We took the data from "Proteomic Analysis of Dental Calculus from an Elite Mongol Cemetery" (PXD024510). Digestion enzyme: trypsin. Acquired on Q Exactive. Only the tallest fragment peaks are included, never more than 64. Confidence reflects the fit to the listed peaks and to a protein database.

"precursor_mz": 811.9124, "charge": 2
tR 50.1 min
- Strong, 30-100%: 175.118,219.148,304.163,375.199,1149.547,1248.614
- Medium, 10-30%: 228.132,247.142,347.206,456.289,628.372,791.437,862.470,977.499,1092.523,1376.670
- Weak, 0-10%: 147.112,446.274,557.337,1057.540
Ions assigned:
ion	m/z
y1	175.12
y4	456.29
y5	557.34
y6	628.37
y7	791.44
y8	862.47
y9	977.50
y10	1092.52
y11	1149.55
y12	1248.61
y14	1376.67
b2	247.14
b3	304.16
b4	375.20
a2	219.15
a4	347.21
internal VGA	228.13
Possible identities:
#1 FVGAVGN(+0.98)DAYATPALR (confidence 0.99)
Calculated monoisotopic mass: 1621.8100 Da
Explained intensity: 97%
Bond coverage: 12 of 15
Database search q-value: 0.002
Neutral mass: 1621.810 Da
Stretches of unproven order: F1-V2, P13-L15